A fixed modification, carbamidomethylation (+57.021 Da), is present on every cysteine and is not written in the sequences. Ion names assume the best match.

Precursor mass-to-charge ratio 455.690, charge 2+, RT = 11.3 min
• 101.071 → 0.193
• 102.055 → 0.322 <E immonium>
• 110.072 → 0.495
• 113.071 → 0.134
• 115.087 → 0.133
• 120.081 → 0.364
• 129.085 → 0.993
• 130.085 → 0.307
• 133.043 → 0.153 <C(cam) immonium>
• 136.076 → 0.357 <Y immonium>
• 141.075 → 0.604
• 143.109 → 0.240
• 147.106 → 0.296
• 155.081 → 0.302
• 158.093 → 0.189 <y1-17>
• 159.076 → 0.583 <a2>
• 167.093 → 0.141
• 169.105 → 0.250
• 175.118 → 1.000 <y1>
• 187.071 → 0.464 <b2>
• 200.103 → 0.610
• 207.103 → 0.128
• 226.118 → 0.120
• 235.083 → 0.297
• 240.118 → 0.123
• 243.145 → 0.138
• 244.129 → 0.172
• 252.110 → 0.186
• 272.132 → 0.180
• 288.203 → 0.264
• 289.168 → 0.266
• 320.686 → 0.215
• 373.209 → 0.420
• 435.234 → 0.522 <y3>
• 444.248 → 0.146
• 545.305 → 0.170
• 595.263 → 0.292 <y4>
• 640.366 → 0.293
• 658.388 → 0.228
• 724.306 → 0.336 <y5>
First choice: GEECPYR
Estimated confidence: 0.95
Formula: C37H55N11O14S; Monoisotopic mass: 909.3651 Da; Explained intensity: 33%; Source protein: Pre-mRNA-splicing factor RBM22 (RBM22, Q9NW64); Protein positions: 176-182; Taxon: Homo sapiens; Neutral mass: 909.365 Da; Residues whose order the peaks leave open: G1-E2, P5-Y6

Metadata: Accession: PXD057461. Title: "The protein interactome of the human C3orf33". organism=Homo sapiens. Experimental condition: strain: U2OS; material: cells; genotype: stable expression of 3xFlag-tagged C3orf33; treatment: anti-Flag affinity purification; medium: DMEM high glucose with 10% FBS; extract: anti-Flag bead eluate (3xFlag peptide competition). Digested with trypsin. The experiment used Q Exactive as its mass spectrometer.